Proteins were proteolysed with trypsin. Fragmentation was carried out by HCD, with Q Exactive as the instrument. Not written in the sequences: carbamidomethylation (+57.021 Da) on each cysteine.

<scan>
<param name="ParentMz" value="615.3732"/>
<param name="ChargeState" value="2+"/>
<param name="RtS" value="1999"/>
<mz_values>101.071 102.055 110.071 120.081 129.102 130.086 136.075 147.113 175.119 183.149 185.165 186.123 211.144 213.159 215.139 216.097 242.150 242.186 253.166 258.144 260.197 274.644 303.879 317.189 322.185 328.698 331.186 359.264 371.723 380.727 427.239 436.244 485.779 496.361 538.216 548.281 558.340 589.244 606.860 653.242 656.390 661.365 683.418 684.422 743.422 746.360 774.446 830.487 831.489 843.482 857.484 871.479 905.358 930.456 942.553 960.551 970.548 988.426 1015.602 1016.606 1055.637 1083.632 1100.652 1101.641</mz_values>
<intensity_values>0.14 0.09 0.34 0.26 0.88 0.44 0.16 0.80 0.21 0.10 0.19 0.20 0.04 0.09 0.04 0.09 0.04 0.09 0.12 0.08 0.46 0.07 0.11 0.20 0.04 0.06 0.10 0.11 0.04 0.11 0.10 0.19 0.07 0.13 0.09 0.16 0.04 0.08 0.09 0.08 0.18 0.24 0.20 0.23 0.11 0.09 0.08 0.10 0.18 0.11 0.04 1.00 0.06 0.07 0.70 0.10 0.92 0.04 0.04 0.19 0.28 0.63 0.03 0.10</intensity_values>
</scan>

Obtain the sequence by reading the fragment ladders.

The precursor ion at m/z 615.3732 carries charge 2+, so its neutral mass is 1228.732 Da.

With water plus a proton (19.018) as the starting point, the y ladder from the C-terminus reads:
y1 147.113: +128.095 = K
y2 260.197: +113.084 = L/I
y3 359.264: +99.067 = V
y ion 960.551: +601.287 = a stretch that the mass alone does not identify
End of the y ladder to MH+: 269.19 = maybe L/I + R; order not shown

b ions, from the N-terminus, starting at a proton (1.007):
b ion 496.361: +495.354 = a stretch that the mass alone does not identify
b ion 656.390: +160.029 = C(+57.02)
b ion 743.422: +87.032 = S
b ion 871.479: +128.057 = Q
b ion 970.548: +99.069 = V
b ion 1083.632: +113.084 = L/I
Difference between MH+ less water and the last b ion: 128.10 = K

b 496.361 plus y 960.551 differs from the neutral mass plus two protons by 226.17 = possibly L/I + L/I

These steps get as far as <269.19><226.17>CSQVLK, leaving the gaps open. L = Leu or Ile.

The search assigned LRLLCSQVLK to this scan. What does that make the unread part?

The gap of 269.19 is LR, calculated 269.185.
The gap of 226.17 is LL, calculated 226.168.
Calculated mass 1228.733 Da; observed 1228.732 Da.

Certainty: very strong
Labelled peaks: 101.071: immonium Q, 129.102: y1-H2O, 130.086: y1-NH3, 147.113: y1, 185.165: int. VL-CO, 213.159: int. VL, 216.097: int. SQ, 242.186: y2-H2O, 253.166: b2-NH3, 260.197: y2, 328.698: b5^2, 359.264: y3, 427.239: b7-H2O^2, 436.244: b7^2, 485.779: b8^2, 496.361: b4, 606.860: prec-NH3^2, 656.390: b5, 743.422: b6, 843.482: a7, 871.479: b7, 942.553: a8, 960.551: y8, 970.548: b8, 1055.637: a9, 1083.632: b9